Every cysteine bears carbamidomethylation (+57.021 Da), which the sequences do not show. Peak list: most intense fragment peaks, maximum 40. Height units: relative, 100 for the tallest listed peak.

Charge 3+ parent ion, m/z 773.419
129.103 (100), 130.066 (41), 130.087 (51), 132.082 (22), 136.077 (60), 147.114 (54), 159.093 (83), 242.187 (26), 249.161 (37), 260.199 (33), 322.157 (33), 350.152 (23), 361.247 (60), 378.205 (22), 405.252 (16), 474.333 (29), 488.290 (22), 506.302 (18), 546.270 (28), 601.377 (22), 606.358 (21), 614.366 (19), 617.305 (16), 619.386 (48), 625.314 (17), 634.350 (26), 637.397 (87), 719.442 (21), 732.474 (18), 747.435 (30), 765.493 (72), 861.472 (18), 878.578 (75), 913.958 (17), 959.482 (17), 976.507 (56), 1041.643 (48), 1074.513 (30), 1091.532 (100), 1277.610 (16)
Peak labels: y_1-H2O+ at 129.10, y_1-NH3+ at 130.09, imm. Y at 136.08, y_1+ at 147.11, imm. W at 159.09, y_2-H2O+ at 242.19, y_2+ at 260.20, internal-YW-CO at 322.16, internal-YW at 350.15, y_3+ at 361.25, internal-YIT at 378.21, internal-YLK at 405.25, y_4+ at 474.33, internal-KYIT at 506.30, b_8++ at 546.27, a_4+ at 606.36, y_9++ at 614.37, y_5-H2O+ at 619.39, b_4+ at 634.35, y_5+ at 637.40, a_5+ at 719.44, b_5+ at 747.44, y_6+ at 765.49, b_6+ at 861.47, y_7+ at 878.58, b_13-H2O++ at 913.96, b_7-NH3+ at 959.48, b_7+ at 976.51, y_8+ at 1041.64, b_8-NH3+ at 1074.51, b_8+ at 1091.53, b_9+ at 1277.61
Proposed peptide: RKYWLNDDWYLKYITLK - 99%
Matched intensity: 87%
Cleavages seen: 13 of 16
Protein match: Polyunsaturated fatty acid 5-lipoxygenase (ALOX5, P09917)
Location: 73-89
Precursor neutral mass: 2317.235 Da
Order not shown by the fragments: R1-W4

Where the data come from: Species: Homo sapiens. The proteins underwent trypsin digestion. Ion dissociation was performed by HCD.